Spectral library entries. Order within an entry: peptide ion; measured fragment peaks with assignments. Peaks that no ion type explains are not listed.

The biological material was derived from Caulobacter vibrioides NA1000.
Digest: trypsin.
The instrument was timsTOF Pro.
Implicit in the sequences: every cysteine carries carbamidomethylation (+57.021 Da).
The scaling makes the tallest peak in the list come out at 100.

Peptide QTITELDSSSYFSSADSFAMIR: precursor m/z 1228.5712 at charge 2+
419.242	3	y3
444.245	2	b4
490.283	5	y4
556.266	2	b5-17
573.290	2	b5
637.353	2	y5
669.355	1	b6-17
686.377	2	b6
724.374	3	y6
801.399	2	b7
839.404	2	y7
871.403	1	b8-17
888.431	2	b8
910.444	2	y8
975.466	1	b9
997.481	2	y9
1084.510	4	y10
1207.545	2	b11-18
1231.583	4	y11
1481.668	1	y13
2456.130	100	prec
Probability: 0.99

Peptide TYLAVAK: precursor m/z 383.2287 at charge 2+
237.125	18	a2
317.223	100	y3
374.227	22	prec-18^2
388.253	67	y4
501.342	8	y5
Probability: 0.95

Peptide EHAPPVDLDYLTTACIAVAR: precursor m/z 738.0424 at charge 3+
338.143	88	b3
345.192	23	y6^2
409.208	28	PPVD internal
416.264	33	y4
430.220	19	b8^2
529.340	40	y5
631.323	17	b6
689.369	44	y6
718.351	19	a7
746.350	17	b7
760.415	100	y7
861.459	79	y8
962.504	63	y9
974.459	89	b9
1137.535	72	b10
1927.994	43	y18-18
Probability: 0.99

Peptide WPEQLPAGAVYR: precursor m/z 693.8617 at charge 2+
413.183	21	b3
524.215	21	b4-17
636.339	8	y6
637.303	36	b5-17
654.320	23	b5
733.398	100	y7
822.414	9	b7
846.480	42	y8
974.524	9	y9
1200.634	8	y11
1201.641	11	y11 13C
Probability: 0.99